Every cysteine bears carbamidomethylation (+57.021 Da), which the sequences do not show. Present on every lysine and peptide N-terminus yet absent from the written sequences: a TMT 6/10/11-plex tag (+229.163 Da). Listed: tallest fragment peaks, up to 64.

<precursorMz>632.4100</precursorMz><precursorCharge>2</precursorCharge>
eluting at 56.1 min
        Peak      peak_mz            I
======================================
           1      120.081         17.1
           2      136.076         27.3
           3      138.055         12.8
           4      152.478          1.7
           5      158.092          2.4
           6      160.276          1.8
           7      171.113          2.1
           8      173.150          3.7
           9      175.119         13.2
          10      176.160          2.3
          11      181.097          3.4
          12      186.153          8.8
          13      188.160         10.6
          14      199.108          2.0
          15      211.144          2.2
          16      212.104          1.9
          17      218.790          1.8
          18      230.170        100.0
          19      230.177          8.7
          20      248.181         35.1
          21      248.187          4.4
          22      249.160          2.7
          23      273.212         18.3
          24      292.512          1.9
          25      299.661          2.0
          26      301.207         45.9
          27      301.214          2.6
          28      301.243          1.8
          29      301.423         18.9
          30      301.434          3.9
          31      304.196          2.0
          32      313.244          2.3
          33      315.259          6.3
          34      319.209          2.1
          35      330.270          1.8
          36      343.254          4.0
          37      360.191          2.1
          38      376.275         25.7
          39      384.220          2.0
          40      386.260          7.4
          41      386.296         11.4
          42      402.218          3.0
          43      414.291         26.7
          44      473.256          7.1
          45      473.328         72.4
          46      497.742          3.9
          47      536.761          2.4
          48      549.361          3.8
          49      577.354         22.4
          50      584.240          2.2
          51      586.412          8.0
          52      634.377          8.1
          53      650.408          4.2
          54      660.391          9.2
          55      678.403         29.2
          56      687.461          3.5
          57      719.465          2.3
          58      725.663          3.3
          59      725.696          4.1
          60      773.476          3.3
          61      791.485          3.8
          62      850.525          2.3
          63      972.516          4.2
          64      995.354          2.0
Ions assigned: Imm-Y (136.076), int. LP (211.144), tag ion (230.170), a1 (273.212), b1 (301.207), y1 (376.275), a2 (386.296), b2 (414.291), y2 (473.328), a3 (549.361), b3 (577.354), y3 (586.412), a4 (650.408), b4-H2O (660.391), b4 (678.403), y4 (687.461), b5-H2O (773.476), b5 (791.485), y5 (850.525)
Call: ALYTLPK
Confidence: confident
Modifications: only the fixed ones
Formula: C55[13C]8H104N10[15N]2O14
Calculated monoisotopic mass: 1262.8004 Da
Precursor error: +4.0 ppm
Intensity explained: 64%
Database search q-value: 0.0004
Residues the ladder does not order: none

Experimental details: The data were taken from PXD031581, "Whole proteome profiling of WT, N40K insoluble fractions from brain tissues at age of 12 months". The origin of the sample is Mus musculus. The sample: run type: fraction series; material: hippocampus; time: 12 months of age; extract: RIPA-insoluble fraction (8 M urea, 2% SDS); tmt mix: wild type and N40K transgenic; fraction: 33. Proteins were digested with trypsin. Instrument: Q Exactive HF; fragmentation: HCD.